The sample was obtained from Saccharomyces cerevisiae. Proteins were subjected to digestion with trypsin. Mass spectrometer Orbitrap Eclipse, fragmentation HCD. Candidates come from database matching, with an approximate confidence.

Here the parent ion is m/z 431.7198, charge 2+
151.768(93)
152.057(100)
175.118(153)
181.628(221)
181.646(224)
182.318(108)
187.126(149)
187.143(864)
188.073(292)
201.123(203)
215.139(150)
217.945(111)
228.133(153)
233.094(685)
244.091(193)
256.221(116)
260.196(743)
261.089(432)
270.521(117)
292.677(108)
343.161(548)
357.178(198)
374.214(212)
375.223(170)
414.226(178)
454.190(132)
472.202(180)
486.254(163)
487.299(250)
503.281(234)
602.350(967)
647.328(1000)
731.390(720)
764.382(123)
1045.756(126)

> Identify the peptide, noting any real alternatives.
MEVQDIK
Estimated confidence: near certain

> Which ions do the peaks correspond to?
ion	m/z
int(VQ)	228.13
a2	233.09
int(QD)	244.09
y2	260.20
b2	261.09
int(VQD)	343.16
int(EVQ)	357.18
y3	375.22
int(EVQD)	472.20
y4-NH3	486.25
y4	503.28
y5	602.35
y6	731.39